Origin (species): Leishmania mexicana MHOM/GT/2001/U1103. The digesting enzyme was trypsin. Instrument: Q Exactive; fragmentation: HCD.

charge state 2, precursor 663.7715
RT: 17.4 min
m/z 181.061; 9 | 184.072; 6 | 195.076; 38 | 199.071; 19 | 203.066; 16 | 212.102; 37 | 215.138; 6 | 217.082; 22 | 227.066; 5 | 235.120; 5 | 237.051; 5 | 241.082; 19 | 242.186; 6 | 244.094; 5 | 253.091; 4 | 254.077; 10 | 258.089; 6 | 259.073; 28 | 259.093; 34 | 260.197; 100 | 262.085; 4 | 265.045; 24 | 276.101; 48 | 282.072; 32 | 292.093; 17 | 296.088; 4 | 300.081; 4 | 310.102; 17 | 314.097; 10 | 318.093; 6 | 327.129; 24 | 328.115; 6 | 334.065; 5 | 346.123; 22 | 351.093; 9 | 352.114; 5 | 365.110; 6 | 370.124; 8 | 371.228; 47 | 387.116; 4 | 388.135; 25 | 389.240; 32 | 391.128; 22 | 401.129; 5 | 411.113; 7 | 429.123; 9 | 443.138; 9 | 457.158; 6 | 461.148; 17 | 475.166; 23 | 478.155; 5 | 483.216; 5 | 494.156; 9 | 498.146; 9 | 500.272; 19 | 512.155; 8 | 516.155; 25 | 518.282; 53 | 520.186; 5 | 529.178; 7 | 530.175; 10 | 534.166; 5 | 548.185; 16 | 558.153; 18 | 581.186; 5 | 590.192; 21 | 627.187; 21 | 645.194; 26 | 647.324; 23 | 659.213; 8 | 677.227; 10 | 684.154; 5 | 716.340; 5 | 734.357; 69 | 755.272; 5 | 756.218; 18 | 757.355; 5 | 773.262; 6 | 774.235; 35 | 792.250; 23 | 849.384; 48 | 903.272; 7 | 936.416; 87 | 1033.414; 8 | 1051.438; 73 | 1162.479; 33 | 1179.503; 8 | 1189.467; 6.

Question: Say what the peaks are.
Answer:
260.197	y2 +IK
389.240	y3 +E
518.282	y4 +E
647.324	y5 +E
734.357	y6 +S
849.384	y7 +D
936.416	y8 +S
1051.438	y9 +D
1179.503	y10 +Q
276.101	b2 +M(ox)Q
391.128	b3 +D
478.155	b4 +S
242.186	y2-H2O
371.228	y3-H2O
500.272	y4-H2O
716.340	y6-H2O
1162.479	y10-NH3
212.102	b2-CH4SO
258.089	b2-H2O
259.073	b2-NH3
327.129	b3-CH4SO
199.071	int SE-H2O
203.066	int DS
217.082	int SE
241.082	int EE-H2O
244.094	int QD
259.093	int EE
300.081	int DSD-H2O
318.093	int DSD
328.115	int SEE-H2O
346.123	int SEE
370.124	int EEE-H2O
388.135	int EEE
461.148	int DSEE
475.166	int SEEE

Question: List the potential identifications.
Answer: M(ox)QDSDSEEEIK, confident

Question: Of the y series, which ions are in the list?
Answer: y2, y3, y4, y5, y6, y7, y8, y9 and y10.

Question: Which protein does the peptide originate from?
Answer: Calmodulin (LMXM_09_0910, E9AMU3), residues 77 to 87.